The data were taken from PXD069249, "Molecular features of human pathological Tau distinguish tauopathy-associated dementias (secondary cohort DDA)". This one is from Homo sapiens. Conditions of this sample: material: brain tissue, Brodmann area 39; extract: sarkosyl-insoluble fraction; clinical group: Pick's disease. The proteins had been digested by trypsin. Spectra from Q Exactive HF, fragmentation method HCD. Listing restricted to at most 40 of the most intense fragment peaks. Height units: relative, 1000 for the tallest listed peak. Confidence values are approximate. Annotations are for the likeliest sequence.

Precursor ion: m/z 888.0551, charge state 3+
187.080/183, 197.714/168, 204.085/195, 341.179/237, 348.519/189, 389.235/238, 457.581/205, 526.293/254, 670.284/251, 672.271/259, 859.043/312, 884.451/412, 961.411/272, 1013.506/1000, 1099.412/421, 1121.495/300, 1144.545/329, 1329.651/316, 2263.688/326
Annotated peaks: 341.18 b3; 389.24 y3; 526.29 y4; 884.45 y7; 1013.51 y8
Assignment: KPDC(pam)DDWESGLNAM(ox)EC(pam)ALHLEK
Reliability: 40%
Could also be: KPDC(pam)DDW(ox)ESGLNAMEC(pam)ALHLEK (prob. 20%)
The doubt is over which residue is modified.